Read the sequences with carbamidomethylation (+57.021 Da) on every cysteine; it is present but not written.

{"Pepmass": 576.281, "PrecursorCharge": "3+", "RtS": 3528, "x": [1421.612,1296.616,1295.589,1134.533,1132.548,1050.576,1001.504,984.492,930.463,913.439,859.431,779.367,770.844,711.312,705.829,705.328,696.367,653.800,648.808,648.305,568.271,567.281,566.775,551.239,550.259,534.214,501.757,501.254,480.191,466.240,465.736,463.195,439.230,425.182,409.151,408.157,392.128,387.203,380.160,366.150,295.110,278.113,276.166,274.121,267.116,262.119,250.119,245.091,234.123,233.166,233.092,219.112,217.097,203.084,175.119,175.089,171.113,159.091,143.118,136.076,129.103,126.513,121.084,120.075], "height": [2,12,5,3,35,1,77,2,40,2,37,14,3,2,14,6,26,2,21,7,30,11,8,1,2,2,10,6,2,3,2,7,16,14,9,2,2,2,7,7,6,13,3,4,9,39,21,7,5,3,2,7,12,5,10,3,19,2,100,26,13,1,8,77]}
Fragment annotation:
mz,ion
175.119,y1
276.166,y2
439.230,y3
568.271,y4
696.367,y5
859.431,y6
930.463,y7
465.736,y7^2
1001.504,y8
501.254,y8^2
1132.548,y9
566.775,y9^2
648.305,y10^2
705.328,y11^2
171.113,b2
550.259,y4-H2O
551.239,y4-NH3
913.439,y7-NH3
143.118,a2
175.089,MA-CO internal
203.084,MA internal
234.123,FN-CO internal
250.119,NY-CO internal
262.119,FN internal
267.116,YM-CO internal
274.121,MAA internal
278.113,NY internal
295.110,YM internal
366.150,YMA internal
409.151,NYM internal
425.182,FNY internal
480.191,NYMA internal
136.076,imm Y
Candidate: GLFNYMAAYKEYTR, 99%
Mods: none; Theoretical neutral mass: 1725.8185 Da; Intensity explained: 69%; Bond coverage: 12 of 13; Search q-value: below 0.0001; Organism: Sordaria macrospora; Precursor neutral mass: 1725.821 Da

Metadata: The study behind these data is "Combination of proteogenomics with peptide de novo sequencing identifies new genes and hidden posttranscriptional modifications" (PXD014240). Source organism: Sordaria macrospora. Sample details: strain: R19027 (wild type); genotype: wild type; genome: PRJNA391581; material: mycelium; time: 7 days; medium: BMM liquid medium; method: trypsin digestion, pH 8. The digest was prepared with trypsin.